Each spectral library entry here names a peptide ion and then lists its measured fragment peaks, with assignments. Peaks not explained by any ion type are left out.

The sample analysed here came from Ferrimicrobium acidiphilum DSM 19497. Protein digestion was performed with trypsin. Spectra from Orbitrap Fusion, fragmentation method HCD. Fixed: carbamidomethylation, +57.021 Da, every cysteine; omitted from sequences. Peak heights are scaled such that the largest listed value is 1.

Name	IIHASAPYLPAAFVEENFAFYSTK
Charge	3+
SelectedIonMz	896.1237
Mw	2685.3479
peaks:
169.097 | 0.12 (AP internal)
219.113 | 0.02 (AF internal)
229.119 | 0.03 (VE internal)
240.134 | 0.22 (PAA internal)
248.160 | 0.06 (y2)
261.124 | 0.02 (PY internal)
282.183 | 0.02 (LPA internal)
317.185 | 0.02 (y3-H2O)
335.192 | 0.20 (y3)
364.238 | 0.03 (b3)
374.208 | 0.04 (PYL internal)
387.203 | 0.11 (PAAF internal)
435.274 | 0.06 (b4)
483.774 | 0.10 (b9++)
486.272 | 0.07 (PAAFV internal)
498.257 | 0.22 (y4)
522.304 | 0.05 (b5)
532.301 | 0.16 (b10++)
567.821 | 0.21 (b11++)
575.331 | 0.14 (b6-H2O)
593.342 | 0.30 (b6)
603.338 | 0.28 (b12++)
615.311 | 0.06 (PAAFVE internal)
645.325 | 0.24 (y5)
676.873 | 0.15 (b13++)
716.362 | 0.20 (y6)
853.456 | 0.35 (b8)
860.917 | 0.27 (y15++)
863.430 | 0.12 (y7)
938.550 | 0.10 (a9)
948.526 | 0.03 (b9-H2O)
966.540 | 1.00 (b9)
977.474 | 0.28 (y8)
1106.521 | 0.51 (y9)
1134.635 | 0.09 (b11)
1205.665 | 0.22 (b12)
1217.544 | 0.07 (y10-H2O)
1235.558 | 0.83 (y10)
1316.612 | 0.04 (y11-H2O)
1334.625 | 0.49 (y11)
1352.738 | 0.12 (b13)
1451.793 | 0.05 (b14)
1463.695 | 0.03 (y12-H2O)
1464.688 | 0.04 (y12-H2O M+1)
1481.693 | 0.31 (y12)
1535.703 | 0.03 (y13-NH3)
1552.733 | 0.13 (y13)
1720.816 | 0.17 (y15)
$$$$
Posterior probability: 99%

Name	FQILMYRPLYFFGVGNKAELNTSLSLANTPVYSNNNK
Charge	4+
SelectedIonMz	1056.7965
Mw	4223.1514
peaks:
201.124 | 0.06 (SL internal)
216.098 | 0.08 (NT internal)
276.134 | 0.16 (b2)
389.219 | 0.06 (b3)
468.234 | 0.09 (y8++)
489.241 | 0.05 (y4)
576.276 | 0.17 (y5)
739.339 | 0.28 (y6)
838.947 | 0.06 (b13++)
868.463 | 0.06 (b22+++)
868.792 | 0.14 (b22+++ M+1)
888.472 | 0.09 (b14++)
918.439 | 0.06 (y8-NH3)
935.461 | 1.00 (y8)
952.503 | 0.19 (b7)
1036.516 | 0.24 (y9)
1052.295 | 0.07 (precursor-H2O++++)
1052.540 | 0.17 (precursor-NH3++++)
1052.796 | 0.32 (precursor-NH3++++ M+1)
1073.579 | 0.06 (b18++)
1091.572 | 0.15 (y30+++)
1097.248 | 0.13 (b29+++)
1097.585 | 0.39 (b29+++ M+1)
1132.547 | 0.13 (y10-H2O)
1133.533 | 0.23 (y10-NH3)
1138.099 | 0.13 (b19++)
1150.554 | 0.41 (y10)
1151.559 | 0.42 (y10 M+1)
1194.639 | 0.17 (b20++)
1203.585 | 0.12 (y11-H2O)
1204.573 | 0.20 (y11-NH3)
1221.593 | 0.29 (y11)
1243.145 | 0.09 (b21-NH3++)
1251.653 | 0.12 (b21++)
1252.153 | 0.22 (b21++ M+1)
1334.679 | 0.09 (y12)
1336.693 | 0.09 (b23-H2O++)
1337.186 | 0.23 (b23-NH3++)
1393.734 | 0.10 (b24-NH3++)
1402.249 | 0.08 (b24++)
1403.715 | 0.08 (y13-H2O)
1421.717 | 0.09 (y13)
1436.752 | 0.26 (b25-H2O++)
1472.775 | 0.08 (b11)
1537.842 | 0.09 (b27++)
1619.840 | 0.10 (b12)
1775.920 | 0.12 (b14)
$$$$
Posterior probability: 99%

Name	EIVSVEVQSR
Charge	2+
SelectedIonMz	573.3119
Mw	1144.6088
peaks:
175.118 | 0.11 (y1)
215.140 | 0.35 (a2)
243.133 | 0.15 (b2)
489.277 | 0.12 (y4)
618.322 | 0.35 (y5)
657.339 | 0.63 (b6)
717.393 | 0.26 (y6)
804.425 | 1.00 (y7)
903.491 | 0.60 (y8)
$$$$
Posterior probability: 99%

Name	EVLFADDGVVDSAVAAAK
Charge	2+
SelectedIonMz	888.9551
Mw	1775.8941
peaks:
147.113 | 0.04 (y1)
201.124 | 0.17 (a2)
211.108 | 0.04 (b2-H2O)
218.150 | 0.05 (y2)
219.114 | 0.04 (FA internal)
229.119 | 0.45 (b2)
233.165 | 0.07 (LF-CO internal)
261.160 | 0.12 (LF internal)
289.187 | 0.08 (y3)
324.192 | 0.15 (b3-H2O)
332.199 | 0.04 (LFA internal)
334.141 | 0.06 (FAD internal)
342.203 | 0.39 (b3)
360.226 | 0.20 (y4)
447.225 | 0.10 (LFAD internal)
449.170 | 0.06 (FADD internal)
459.292 | 0.07 (y5)
461.280 | 0.05 (a4)
471.261 | 0.14 (b4-H2O)
489.272 | 0.10 (b4)
530.328 | 0.05 (y6)
532.317 | 0.05 (a5)
542.297 | 0.05 (b5-H2O)
560.310 | 0.09 (b5)
617.362 | 0.13 (y7)
644.825 | 0.03 (y14++)
675.338 | 0.04 (b6)
718.352 | 0.12 (y15++)
732.391 | 0.39 (y8)
774.905 | 0.08 (y16++)
775.402 | 0.11 (y16++ M+1)
829.381 | 0.05 (b8-H2O)
831.460 | 0.92 (y9)
847.390 | 0.06 (b8)
879.953 | 0.03 (precursor-H2O++)
880.444 | 0.03 (precursor-NH3++)
928.451 | 0.04 (b9-H2O)
930.526 | 0.13 (y10)
946.452 | 0.08 (b9)
987.549 | 0.44 (y11)
1102.575 | 0.37 (y12)
1217.604 | 0.87 (y13)
1270.630 | 0.05 (y14-H2O)
1288.641 | 1.00 (y14)
1417.687 | 0.03 (b14)
1418.695 | 0.04 (y15-NH3)
1435.710 | 0.61 (y15)
1548.792 | 0.10 (y16)
1549.801 | 0.11 (y16 M+1)
$$$$
Posterior probability: 99%

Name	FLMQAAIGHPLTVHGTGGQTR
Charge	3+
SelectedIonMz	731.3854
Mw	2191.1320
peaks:
195.088 | 0.03 (GH internal)
233.165 | 0.33 (a2)
260.107 | 0.11 (MQ internal)
261.160 | 0.32 (b2)
331.144 | 0.04 (MQA internal)
392.201 | 0.08 (b3)
402.185 | 0.04 (MQAA internal)
407.202 | 0.13 (y8++)
444.226 | 0.02 (y4-NH3)
507.260 | 0.02 (y10++)
520.260 | 0.06 (b4)
591.300 | 0.08 (b5)
600.988 | 0.08 (y18+++)
612.330 | 0.44 (y12++)
619.316 | 0.05 (y6)
644.669 | 0.44 (y19+++)
662.334 | 0.10 (b6)
671.857 | 0.06 (y13-H2O++)
676.339 | 0.31 (y7)
680.858 | 0.16 (y13++)
700.370 | 0.03 (y14-H2O++)
709.369 | 0.64 (y14++)
725.380 | 0.03 (precursor-H2O+++)
725.717 | 0.08 (precursor-NH3+++)
758.910 | 0.05 (b14++)
765.913 | 0.47 (y15++)
775.416 | 0.03 (b7)
801.432 | 0.81 (y16++)
813.400 | 0.22 (y8)
827.946 | 0.06 (y17-H2O++)
828.435 | 0.06 (y17-NH3++)
836.950 | 1.00 (y17++)
891.975 | 0.09 (y18-H2O++)
892.469 | 0.34 (y18-NH3++)
900.979 | 0.50 (y18++)
912.467 | 0.06 (y9)
957.492 | 0.03 (y19-H2O++)
957.997 | 0.04 (y19-H2O++ M+1)
966.501 | 0.77 (y19++)
969.505 | 0.04 (b9)
1013.522 | 0.11 (y10)
1023.044 | 0.06 (y20++)
1126.590 | 0.05 (y11)
1223.652 | 0.52 (y12)
1379.761 | 0.05 (b13)
1417.740 | 0.04 (y14)
$$$$
Posterior probability: 99%